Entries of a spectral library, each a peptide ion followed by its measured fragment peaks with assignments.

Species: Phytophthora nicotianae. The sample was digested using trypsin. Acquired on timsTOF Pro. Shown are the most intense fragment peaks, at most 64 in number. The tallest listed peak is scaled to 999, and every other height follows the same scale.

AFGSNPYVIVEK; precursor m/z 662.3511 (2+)
219.114 23 b2+
261.125 32 int(PY)
276.145 55
357.153 17
375.220 67 y3+
385.147 28
403.177 16
406.171 17 int(FGSN)
414.166 16
432.188 143
434.194 20
445.269 24
459.191 31 b5-H2O+
462.200 23 int(SNPY)
473.269 40
477.209 47 b5+
481.269 18 y8++
488.310 85 y4+
532.313 30
536.276 18
545.782 22
559.288 29
572.349 28 int(PYVIV)
587.366 62 y5+
601.267 24
626.822 53 y11++
627.350 104
632.327 46
640.855 15
686.383 37
701.389 21 int(PYVIVE)
715.276 24
720.310 22 b7-NH3+
721.326 24
730.337 16
731.375 51
750.444 87 y6+
782.370 15
801.365 26
808.407 25
813.421 72
830.463 16 y7-NH3+
836.402 19 b8+
847.493 999 y7+
850.420 18
850.604 16
927.461 22
931.499 16
961.541 215 y8+
1013.468 15
1030.506 36
1048.569 94 y9+
1048.735 16
1050.176 15
1087.574 78 y10-H2O+
1105.589 489 y10+
1113.493 24
1234.645 73 y11-H2O+
1252.663 20 y11+
1270.648 29
1288.675 22
1305.691 110
1323.690 161 precursor+
1694.720 18
How sure: 99%

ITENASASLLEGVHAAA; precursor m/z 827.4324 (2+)
326.174 20 b3-H2O+
365.193 18 int(GVHA)
369.194 29 y4+
416.179 19 int(TENA)
458.227 29 b4+
484.242 12
501.272 21 a5+
502.261 14
511.252 17 b5-H2O+
512.238 26 b5-NH3+
525.281 91 y6+
529.263 99 b5+
556.240 18
574.254 14
598.286 32 b6-H2O+
600.284 15
616.298 41 b6+
636.307 12 y7-H2O+
652.298 20
654.322 88 y7+
669.324 47 b7-H2O+
670.315 18 b7-NH3+
679.359 14
687.331 47 b7+
703.362 15 b14-NH3++
711.360 12 y15-H2O++
728.359 10
738.359 16
739.354 25
756.356 24 b8-H2O+
767.405 154 y8+
774.366 42 b8+
775.385 12
807.437 12
820.425 10
852.412 29
869.433 41 b9-H2O+
878.480 12
880.488 85 y9+
887.450 36 b9+
965.503 21
967.527 178 y10+
982.533 15 b10-H2O+
1000.538 48 b10+
1036.540 15
1038.561 118 y11+
1112.560 11 b11-NH3+
1125.596 218 y12+
1129.583 33 b11+
1186.613 10 b12+
1196.622 51 y13+
1221.642 10
1309.639 28
1310.682 41 y14+
1422.721 32 b14+
1439.720 106 y15+
1493.763 44 b15+
1522.785 13
1540.791 83
1564.800 132 b16+
1618.818 18
1635.826 189
1653.844 999 precursor+
1659.560 11
How sure: 99%

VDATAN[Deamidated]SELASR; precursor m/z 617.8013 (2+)
213.194 16
286.139 27 b3+
333.185 22 y3+
341.166 72
359.172 34
363.176 15
369.178 43 b4-H2O+
387.194 18 b4+
393.722 16
412.221 22
440.246 27
446.273 17 y4+
447.685 13
458.225 57 b5+
461.639 15
475.234 36 y9++
502.246 24 y10-NH3++
517.717 18
520.221 20
534.541 15
536.219 15
544.202 16
547.697 19
555.187 14
558.231 32
573.252 19 b6+
575.318 73 y5+
580.323 16
587.237 14
610.754 13
642.268 14 b7-H2O+
657.890 18
662.347 95 y6+
695.283 13
704.362 19
721.350 17
721.906 14
741.342 14
760.360 35 y7-NH3+
762.298 15
771.329 20 b8-H2O+
777.376 999 y7+
797.848 16
830.392 24 y8-H2O+
848.415 858 y8+
867.438 15
902.415 27 b9+
918.442 26
931.436 24 y9-H2O+
943.348 15
949.464 336 y9+
955.441 14 b10-H2O+
1002.492 20 y10-H2O+
1020.502 239 y10+
1022.496 50
1023.443 14
1033.467 15
1050.452 15
1127.531 18
1135.522 112 y11+
1145.489 13
1216.585 280
1233.681 27
1234.595 565 precursor+
How sure: 99%

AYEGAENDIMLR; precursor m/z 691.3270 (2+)
207.114 72 a2+
301.187 85
311.178 47
390.185 40
412.226 124
419.247 179 y3+
447.185 42
477.227 42
481.241 54 y8++
492.210 97 b5+
509.755 56 y9++
514.207 46
533.325 59
559.282 77
565.265 102 y10-H2O++
567.749 53
574.279 84 y10++
574.782 121
578.308 61
584.293 51
590.316 59
598.211 46
639.789 45
647.356 138 y5+
648.307 108
660.339 44
665.329 43
673.832 75
674.327 145
677.344 230
684.354 139
706.352 119
735.295 61 b7+
761.397 313 y6+
794.372 50
806.391 344
826.387 123
850.320 57 b8+
861.462 49
871.534 64
890.441 626 y7+
896.427 52
898.489 40
917.441 61
939.432 137
953.453 584
961.464 126 y8+
963.460 82
973.503 60
1000.446 60
1018.501 926 y9+
1019.492 98
1054.498 587
1068.475 40
1123.564 57
1129.533 102 y10-H2O+
1147.531 490 y10+
1149.550 131
1197.538 119
1240.584 63
1310.608 289 y11+
1364.670 614
1383.718 999
1783.718 40
How sure: 99%

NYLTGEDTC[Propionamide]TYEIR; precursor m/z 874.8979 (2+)
250.120 42 a2+
278.115 52 b2+
373.187 16 b3-H2O+
391.201 142 b3+
417.248 37 y3+
474.217 24
492.247 108 b4+
516.236 11
531.264 25 b5-H2O+
533.249 10
549.270 23 b5+
580.304 46
643.274 12
651.328 16
660.299 14 b6-H2O+
671.292 15 y11-NH3++
678.312 45 b6+
681.360 51 y5+
793.340 22 b7+
855.408 80 y6+
857.385 26
866.388 33 precursor-NH3++
877.388 17
894.389 43 b8+
956.459 54 y7+
1071.487 129 y8+
1200.525 49 y9+
1257.550 230 y10+
1332.553 10 b11+
1357.587 37
1358.602 305 y11+
1453.676 61 y12-H2O+
1468.742 12
1471.696 383 y12+
1472.680 35
1620.722 13
1625.721 15
1634.748 95 y13+
1644.721 44
1711.808 23
1714.773 44
1730.765 225
1748.784 999 precursor+
How sure: 90%